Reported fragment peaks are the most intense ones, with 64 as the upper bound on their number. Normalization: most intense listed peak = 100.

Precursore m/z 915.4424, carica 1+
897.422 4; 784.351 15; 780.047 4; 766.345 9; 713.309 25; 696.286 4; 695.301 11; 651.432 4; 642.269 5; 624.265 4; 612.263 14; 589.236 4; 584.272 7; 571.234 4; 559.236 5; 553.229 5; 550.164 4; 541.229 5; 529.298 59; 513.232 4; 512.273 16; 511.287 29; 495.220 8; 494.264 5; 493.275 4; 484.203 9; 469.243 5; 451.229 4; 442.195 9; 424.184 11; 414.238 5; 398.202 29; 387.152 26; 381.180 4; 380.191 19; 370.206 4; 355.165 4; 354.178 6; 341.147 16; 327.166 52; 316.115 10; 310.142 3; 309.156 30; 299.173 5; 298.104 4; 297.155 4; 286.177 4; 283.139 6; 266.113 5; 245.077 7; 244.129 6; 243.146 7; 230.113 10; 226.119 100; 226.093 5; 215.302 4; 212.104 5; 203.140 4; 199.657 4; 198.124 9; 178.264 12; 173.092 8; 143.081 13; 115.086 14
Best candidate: EEGAPSAAAL [almost certain]
Chemical formula: C38H62N10O16
Calculated mass: 914.4345 Da
Intensity explained: 57%
Protein: ATP-binding cassette sub-family A member 2 (ABCA2, Q9BZC7)
Observed mass: 914.435 Da
Residues the ladder does not order: E1-G3
Labelled peaks:
y2 +AL 203.140
y6 529.298
b3 +EEG 316.115
b4 +A 387.152
b5 +P 484.203
b6 +S 571.234
b7 +A 642.269
b8 +A 713.309
b9 +A 784.351
y5-H2O 414.238
y6-H2O 511.287
b6-H2O 553.229
b7-H2O 624.265
b8-H2O 695.301
b9-H2O 766.345
parent-H2O 897.422
int SAA-H2O 212.104
int GAP 226.119
int SAA 230.113
int APSA 327.166
int PSAAA 398.202

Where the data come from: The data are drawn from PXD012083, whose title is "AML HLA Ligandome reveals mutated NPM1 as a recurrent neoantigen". Source organism: Homo sapiens. Conditions of this sample: clinical group: acute myeloid leukemia; extract: HLA-bound peptides (immunoprecipitation). No protease was used to prepare these peptides. Method used for fragmentation: HCD.